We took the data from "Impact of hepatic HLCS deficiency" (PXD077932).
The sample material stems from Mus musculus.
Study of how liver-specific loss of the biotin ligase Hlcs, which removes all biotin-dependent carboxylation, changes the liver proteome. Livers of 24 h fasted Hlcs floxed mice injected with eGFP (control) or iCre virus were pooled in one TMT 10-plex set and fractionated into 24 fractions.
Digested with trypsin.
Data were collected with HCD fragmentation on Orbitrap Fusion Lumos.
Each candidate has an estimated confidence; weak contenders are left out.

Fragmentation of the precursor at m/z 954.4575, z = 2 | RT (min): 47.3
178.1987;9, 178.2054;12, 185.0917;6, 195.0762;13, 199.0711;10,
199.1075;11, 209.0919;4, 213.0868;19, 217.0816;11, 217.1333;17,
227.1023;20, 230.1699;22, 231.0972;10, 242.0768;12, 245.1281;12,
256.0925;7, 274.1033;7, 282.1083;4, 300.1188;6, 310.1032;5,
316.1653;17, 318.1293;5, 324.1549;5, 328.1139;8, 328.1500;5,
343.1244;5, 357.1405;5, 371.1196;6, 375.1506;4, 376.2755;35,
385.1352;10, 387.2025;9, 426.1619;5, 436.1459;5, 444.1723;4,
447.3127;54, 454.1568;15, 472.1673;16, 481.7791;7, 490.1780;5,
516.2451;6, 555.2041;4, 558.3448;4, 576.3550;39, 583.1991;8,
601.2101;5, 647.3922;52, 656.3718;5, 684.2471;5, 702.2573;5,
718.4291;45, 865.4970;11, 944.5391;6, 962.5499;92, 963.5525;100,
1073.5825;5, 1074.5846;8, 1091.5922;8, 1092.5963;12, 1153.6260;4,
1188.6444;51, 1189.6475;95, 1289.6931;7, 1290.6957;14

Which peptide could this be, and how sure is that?
ETDGSETPEPFAAEAK(tmt), 0.99

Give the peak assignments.
internal TD-H2O (199.0711); internal TP (199.1075); internal PE-H2O (209.0919); b_2-H2O (213.0868); internal TD (217.0816); internal PF-CO (217.1333); internal PE (227.1023); intact tag (230.1699); b_2 (231.0972); internal PF (245.1281); internal TDG-H2O (256.0925); internal TDG (274.1033); internal PFA (316.1653); a_3 (318.1293); internal PEP (324.1549); b_3-H2O (328.1139); internal ETP (328.1500); internal GSET (375.1506); y_1 (376.2755); b_4-H2O (385.1352); internal PFAA (387.2025); y_2 (447.3127); b_5-H2O (472.1673); b_5 (490.1780); internal PFAAE (516.2451); y_3-H2O (558.3448); y_3 (576.3550); b_6-H2O (601.2101); y_4 (647.3922); b_7-H2O (702.2573); y_5 (718.4291); y_6 (865.4970); y_7-H2O (944.5391); y_7 (962.5499); y_7 13C (963.5525); y_8-H2O (1073.5825); y_8 (1091.5922); y_9 (1188.6444); y_10 (1289.6931)

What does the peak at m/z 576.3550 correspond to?
What appears at m/z 576.3550 is y_3, namely the last 3 residues (EAK), charge 1+.

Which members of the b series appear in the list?
b2 and b5.

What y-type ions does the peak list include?
y1, y2, y3, y4, y5, y6, y7, y8, y9 and y10.